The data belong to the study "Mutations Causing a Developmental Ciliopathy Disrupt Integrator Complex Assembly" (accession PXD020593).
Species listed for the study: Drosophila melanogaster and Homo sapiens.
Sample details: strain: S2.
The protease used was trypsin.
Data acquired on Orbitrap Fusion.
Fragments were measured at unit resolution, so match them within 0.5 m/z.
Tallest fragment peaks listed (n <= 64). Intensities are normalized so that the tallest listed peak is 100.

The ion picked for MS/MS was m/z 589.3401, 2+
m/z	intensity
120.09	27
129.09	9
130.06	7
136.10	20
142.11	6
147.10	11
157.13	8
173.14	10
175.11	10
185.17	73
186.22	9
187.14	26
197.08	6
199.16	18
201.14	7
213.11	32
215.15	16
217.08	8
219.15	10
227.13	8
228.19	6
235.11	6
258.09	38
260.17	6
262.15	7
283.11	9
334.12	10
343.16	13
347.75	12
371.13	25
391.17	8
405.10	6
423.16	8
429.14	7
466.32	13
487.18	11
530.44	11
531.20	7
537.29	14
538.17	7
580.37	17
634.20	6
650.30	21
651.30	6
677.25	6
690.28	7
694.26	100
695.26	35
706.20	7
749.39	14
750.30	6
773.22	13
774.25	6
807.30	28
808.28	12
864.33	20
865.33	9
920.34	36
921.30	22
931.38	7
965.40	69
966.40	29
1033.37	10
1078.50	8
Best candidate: SGIIIPFQFR (0.95)
Modified residues: none | Elemental formula: C57H88N14O13 | Residues the ladder does not order: S1-I3, P6-F9
Labelled peaks:
mz,ion
175.11,y(1)
694.26,y(5)
347.75,y(5)^2
807.30,y(6)
920.34,y(7)
258.09,b(3)
371.13,b(4)
157.13,y(1)-H2O
677.25,y(5)-NH3
343.16,a(4)
580.37,parent-H2O^2
120.09,imm. F
695.26,y(5) isotope
808.28,y(6) isotope
921.30,y(7) isotope